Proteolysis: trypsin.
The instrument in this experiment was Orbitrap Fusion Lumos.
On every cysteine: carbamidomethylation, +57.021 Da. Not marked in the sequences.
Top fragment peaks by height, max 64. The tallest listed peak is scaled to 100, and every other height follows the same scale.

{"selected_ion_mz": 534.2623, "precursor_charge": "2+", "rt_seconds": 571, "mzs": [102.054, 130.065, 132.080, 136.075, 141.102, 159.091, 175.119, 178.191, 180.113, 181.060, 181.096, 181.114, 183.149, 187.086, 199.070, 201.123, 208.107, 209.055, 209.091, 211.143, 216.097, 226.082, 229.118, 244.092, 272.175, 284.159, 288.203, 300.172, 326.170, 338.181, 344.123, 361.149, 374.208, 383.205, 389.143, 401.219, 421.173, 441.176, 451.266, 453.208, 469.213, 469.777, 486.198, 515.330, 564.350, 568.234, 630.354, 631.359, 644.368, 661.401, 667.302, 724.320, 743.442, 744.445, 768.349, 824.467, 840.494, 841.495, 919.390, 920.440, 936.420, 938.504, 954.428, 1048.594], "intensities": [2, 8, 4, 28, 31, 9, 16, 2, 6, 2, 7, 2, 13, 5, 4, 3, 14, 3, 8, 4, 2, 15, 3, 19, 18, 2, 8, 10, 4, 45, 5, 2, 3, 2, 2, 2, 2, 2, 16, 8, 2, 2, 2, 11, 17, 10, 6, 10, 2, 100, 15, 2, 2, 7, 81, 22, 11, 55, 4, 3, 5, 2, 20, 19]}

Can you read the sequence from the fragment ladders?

Converting the precursor at m/z 534.2623 (2+) to neutral mass gives 1066.510 Da.

In the y series, reading runs from the C-terminus and begins at water plus a proton (19.018):
y1 175.119: +156.101 = R
y2 338.181: +163.062 = Y
y3 453.208: +115.027 = D
y4 568.234: +115.026 = D
y5 667.302: +99.068 = V
y6 768.349: +101.047 = T
y7 954.428: +186.079 = W
Final y -> MH+: 113.09 = L/I

Beginning at a proton (1.007), read the b ions from the N-terminus:
b2 300.172: +299.165 = a gap, perhaps L/I + W
b3 401.219: +101.047 = T

The matched peptide reads IWTVDDYR and has a calculated mass of 1066.508 Da. The ladders do not distinguish L from I.

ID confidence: firm
Fragment matches:
| m/z | ion |
|---|---|
| 768.349 | y6 |
| 338.181 | y2 |
| 136.075 | immonium Y |
| 954.428 | y7 |
| 272.175 | a2 |
| 175.119 | y1 |
| 667.302 | y5 |
| 300.172 | b2 |
| 568.234 | y4 |
| 159.091 | immonium W |
| 453.208 | y3 |
| 936.420 | y7-18 |
| 401.219 | b3 |
| 383.205 | b3-18 |